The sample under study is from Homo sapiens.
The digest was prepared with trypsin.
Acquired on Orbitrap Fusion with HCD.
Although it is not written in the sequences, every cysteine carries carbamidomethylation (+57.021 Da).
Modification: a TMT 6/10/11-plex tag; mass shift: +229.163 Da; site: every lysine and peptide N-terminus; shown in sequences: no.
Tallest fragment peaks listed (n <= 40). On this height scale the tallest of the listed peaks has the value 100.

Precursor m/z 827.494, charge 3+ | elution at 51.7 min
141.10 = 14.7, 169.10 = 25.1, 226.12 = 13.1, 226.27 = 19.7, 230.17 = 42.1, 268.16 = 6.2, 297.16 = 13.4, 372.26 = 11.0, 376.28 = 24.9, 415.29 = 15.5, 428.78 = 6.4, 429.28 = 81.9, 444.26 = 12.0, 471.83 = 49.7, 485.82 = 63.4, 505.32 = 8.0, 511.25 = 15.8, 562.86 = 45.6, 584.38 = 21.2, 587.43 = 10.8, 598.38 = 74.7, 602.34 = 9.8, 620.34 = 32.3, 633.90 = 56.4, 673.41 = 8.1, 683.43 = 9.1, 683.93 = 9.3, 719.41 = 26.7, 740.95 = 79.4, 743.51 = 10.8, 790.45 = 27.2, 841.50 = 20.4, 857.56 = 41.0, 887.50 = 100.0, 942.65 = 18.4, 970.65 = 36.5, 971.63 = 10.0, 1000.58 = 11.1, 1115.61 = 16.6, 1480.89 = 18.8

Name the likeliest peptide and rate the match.
KGVNLPGAAVDLPAVS[Formyl]EK
Confidence in the match: 90%

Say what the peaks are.
887.50: y6 | 429.28: b4^2 | 740.95: b11^2 | 598.38: b8^2 | 485.82: b5^2 | 633.90: b9^2 | 562.86: b7^2 | 230.17: cleaved tag | 857.56: b4 | 970.65: b5 | 620.34: y3 | 790.45: y5 | 719.41: y4 | 169.10: int(PA) | 376.28: y1 | 1480.89: b11 | 942.65: a5 | 1115.61: y8 | 511.25: int(PGAAVD) | 141.10: int(PA-CO) | 297.16: int(PGAA) | 226.12: int(PGA) | 444.26: y6^2 | 1000.58: y7 | 372.26: b3^2 | 587.43: b1 | 743.51: b3 | 602.34: y3-H2O | 683.93: b10^2 M+1 | 683.43: b10^2 | 505.32: y2 | 268.16: int(LPG)

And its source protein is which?
Pyruvate kinase PKM (PKM, P14618), residues 207 to 224.

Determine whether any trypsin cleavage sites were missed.
The sequence shows 1: after K1.

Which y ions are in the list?
y1, y2, y3, y4, y5, y6, y7 and y8.